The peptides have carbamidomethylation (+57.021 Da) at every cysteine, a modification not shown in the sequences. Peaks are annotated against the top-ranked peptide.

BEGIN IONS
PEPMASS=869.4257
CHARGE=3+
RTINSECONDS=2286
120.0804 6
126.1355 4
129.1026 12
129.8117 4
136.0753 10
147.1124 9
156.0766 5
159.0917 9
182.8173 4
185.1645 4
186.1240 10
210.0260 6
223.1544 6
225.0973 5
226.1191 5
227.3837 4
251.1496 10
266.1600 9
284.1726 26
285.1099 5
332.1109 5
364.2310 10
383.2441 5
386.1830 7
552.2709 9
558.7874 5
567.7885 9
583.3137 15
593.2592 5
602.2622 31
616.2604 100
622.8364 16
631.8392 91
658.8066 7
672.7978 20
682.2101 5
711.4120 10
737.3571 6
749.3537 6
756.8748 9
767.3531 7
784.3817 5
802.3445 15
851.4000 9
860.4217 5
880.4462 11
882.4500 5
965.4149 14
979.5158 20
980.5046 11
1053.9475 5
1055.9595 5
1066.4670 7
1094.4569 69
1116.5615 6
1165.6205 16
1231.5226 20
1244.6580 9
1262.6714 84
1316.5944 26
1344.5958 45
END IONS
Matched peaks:
147.1124	y1 +K
284.1726	y2 +H
383.2441	y3 +V
711.4120	y6 +SQL
1165.6205	y10
583.3137	y10++
1262.6714	y11 +P
631.8392	y11++
386.1830	b3 +RND
616.2604	b5 +TE
802.3445	b6 +W
965.4149	b7 +Y
1094.4569	b8 +E
1231.5226	b9 +H
1344.5958	b10 +L
672.7978	b10++
1055.9595	b17++
129.1026	y1-H2O
266.1600	y2-H2O
1244.6580	y11-H2O
622.8364	y11-H2O++
1316.5944	a10
223.1544	internal HL-CO
251.1496	internal HL
136.0753	imm Y
159.0917	imm W
Sequence: RNDTEWYEHLPPEIDSQLVHK (99%)
Modifications: none | Theoretical neutral mass: 2605.2561 Da | Precursor mass error: -0.3 ppm | Explained intensity: 72% | Backbone bonds with an ion: 13 of 20 | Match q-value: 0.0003 | Organism: Escherichia coli | Neutral mass: 2605.255 Da | Stretches of unproven order: R1-D3, T4-E5, P12-D15, S16-Q17

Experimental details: Species listed for the study: Escherichia coli and Saccharomyces cerevisiae. Peptides were generated by digestion with trypsin. The fragmentation method was HCD, and the measurements were made on Orbitrap Exploris 480.